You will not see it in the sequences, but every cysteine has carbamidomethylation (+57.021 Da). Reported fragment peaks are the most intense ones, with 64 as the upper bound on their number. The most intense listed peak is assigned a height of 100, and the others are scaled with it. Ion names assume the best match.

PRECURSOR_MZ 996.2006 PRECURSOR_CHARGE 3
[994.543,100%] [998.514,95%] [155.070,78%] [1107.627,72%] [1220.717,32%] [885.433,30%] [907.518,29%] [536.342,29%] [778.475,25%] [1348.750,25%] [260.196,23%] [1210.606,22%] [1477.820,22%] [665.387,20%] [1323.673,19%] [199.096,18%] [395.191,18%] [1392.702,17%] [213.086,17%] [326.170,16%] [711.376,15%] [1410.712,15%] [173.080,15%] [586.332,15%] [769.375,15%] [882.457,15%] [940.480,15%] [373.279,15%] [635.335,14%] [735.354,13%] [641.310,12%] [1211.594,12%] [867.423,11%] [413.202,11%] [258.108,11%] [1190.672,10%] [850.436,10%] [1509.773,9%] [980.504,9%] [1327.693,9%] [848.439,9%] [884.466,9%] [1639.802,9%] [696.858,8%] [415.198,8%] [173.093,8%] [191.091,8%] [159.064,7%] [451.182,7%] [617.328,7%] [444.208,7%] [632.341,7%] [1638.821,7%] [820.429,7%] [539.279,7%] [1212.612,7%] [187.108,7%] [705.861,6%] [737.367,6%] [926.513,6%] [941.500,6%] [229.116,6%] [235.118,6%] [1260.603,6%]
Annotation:
y2 +LK	260.20
y3 +L	373.28
y4 +Y	536.34
y5 +E	665.39
y6 +I	778.48
y7 +E	907.52
y8 +S	994.54
y9 +L	1107.63
y10 +L	1220.72
y11 +Q	1348.75
y12 +E	1477.82
b5	635.34
b7 +SY	885.43
b8 +L	998.51
b10 +PD	1210.61
b11 +L	1323.67
b12 +S	1410.71
b12++	705.86
b13 +V	1509.77
b14 +E	1638.82
b16++ +QL	940.48
b5-H2O	617.33
b7-H2O	867.42
b8-H2O	980.50
b9-H2O++	539.28
b12-H2O	1392.70
b12-H2O++	696.86
internal SV	187.11
internal PD	213.09
internal DL	229.12
internal EQ	258.11
internal LPD	326.17
internal PDLS	413.20
internal SVEQ	444.21
internal PDLSVE	641.31
Potential peptides: {"KYETLSYLPDLSVEQLLSEIEYLLK": "99%"}
PTMs: none
Theoretical neutral mass: 2985.5838 Da
Precursor error: -1.3 ppm
Bonds covered: 17 of 24
From protein: Ribulose bisphosphate carboxylase small subunit, chloroplastic (rbcS, A0A0S4IJL0)
Location: 68-92
Order not shown by the fragments: K1-L5, S6-Y7, P9-D10, L24-K25

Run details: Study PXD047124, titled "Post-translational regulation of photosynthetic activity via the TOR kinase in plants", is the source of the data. The sample material stems from Nicotiana benthamiana. The protein sample was treated with trypsin for digestion. These are HCD spectra acquired on Q Exactive.